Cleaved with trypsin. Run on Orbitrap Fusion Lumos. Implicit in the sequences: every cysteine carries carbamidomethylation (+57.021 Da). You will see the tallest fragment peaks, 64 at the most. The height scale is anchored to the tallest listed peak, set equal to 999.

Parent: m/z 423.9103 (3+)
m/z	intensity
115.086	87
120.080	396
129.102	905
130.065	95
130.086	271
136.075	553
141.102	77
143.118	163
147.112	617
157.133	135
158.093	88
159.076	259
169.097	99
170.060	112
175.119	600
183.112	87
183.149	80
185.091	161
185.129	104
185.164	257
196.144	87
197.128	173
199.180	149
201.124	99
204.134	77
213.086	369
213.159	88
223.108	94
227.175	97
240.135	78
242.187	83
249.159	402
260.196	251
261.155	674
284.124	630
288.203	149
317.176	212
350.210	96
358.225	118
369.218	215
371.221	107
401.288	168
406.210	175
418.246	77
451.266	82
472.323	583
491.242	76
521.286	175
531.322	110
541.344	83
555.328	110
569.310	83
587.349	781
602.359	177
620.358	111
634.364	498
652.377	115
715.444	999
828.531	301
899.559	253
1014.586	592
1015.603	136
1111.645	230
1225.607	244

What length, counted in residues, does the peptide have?
12 residues in total.

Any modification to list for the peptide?
No.

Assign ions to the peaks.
{"158.093": "y1-NH3", "159.076": "b2", "175.119": "y1", "284.124": "internal APD", "288.203": "y2", "358.225": "y6++", "371.221": "y10+++", "401.288": "y3", "472.323": "y4", "587.349": "y5", "715.444": "y6", "828.531": "y7", "899.559": "y8", "1014.586": "y9", "1111.645": "y10"}

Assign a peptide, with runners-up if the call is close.
SAPDAIKDALLR, probability 99%